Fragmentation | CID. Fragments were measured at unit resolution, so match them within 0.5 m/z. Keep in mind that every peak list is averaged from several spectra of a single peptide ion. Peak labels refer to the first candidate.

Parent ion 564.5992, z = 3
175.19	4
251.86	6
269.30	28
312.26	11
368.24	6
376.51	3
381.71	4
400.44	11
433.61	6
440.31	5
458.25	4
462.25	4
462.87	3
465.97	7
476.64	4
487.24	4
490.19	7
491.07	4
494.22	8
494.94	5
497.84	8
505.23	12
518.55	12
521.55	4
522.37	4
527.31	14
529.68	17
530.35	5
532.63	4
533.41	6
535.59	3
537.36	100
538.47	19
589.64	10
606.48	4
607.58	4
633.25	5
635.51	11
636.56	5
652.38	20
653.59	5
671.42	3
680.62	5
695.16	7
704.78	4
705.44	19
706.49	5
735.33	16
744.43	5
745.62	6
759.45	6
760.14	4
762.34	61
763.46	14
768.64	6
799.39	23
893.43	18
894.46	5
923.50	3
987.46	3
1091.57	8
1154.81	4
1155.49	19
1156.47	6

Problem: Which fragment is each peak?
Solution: 175.19 -> y1+ | 312.26 -> y2+ | 440.31 -> y3+ | 537.36 -> y4+ | 269.30 -> y4++ | 652.38 -> y5+ | 799.39 -> y6+ | 400.44 -> y6++ | 465.97 -> y7++ | 987.46 -> y8+ | 494.22 -> y8++ | 529.68 -> y9++ | 505.23 -> b3+ | 705.44 -> b5+ | 762.34 -> b6+ | 381.71 -> b6++ | 893.43 -> b7+ | 1155.49 -> b9+ | 759.45 -> b12++ | 744.43 -> b6-H2O+ | 538.47 -> y4+ 13C | 706.49 -> b5+ 13C | 763.46 -> b6+ 13C | 894.46 -> b7+ 13C | 1156.47 -> b9+ 13C

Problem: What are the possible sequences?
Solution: {"[TMT6plex]-AGFEAGMM[Oxidation]DPQHR": 0.99}

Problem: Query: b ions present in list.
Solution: b3, b5, b6, b7, b9 and b12.

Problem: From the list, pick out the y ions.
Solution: y1, y2, y3, y4, y5, y6, y7, y8 and y9.

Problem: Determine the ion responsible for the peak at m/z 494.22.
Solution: m/z 494.22 is assigned as y8++, that is, the last 8 residues (GMMDPQHR), charge 2+.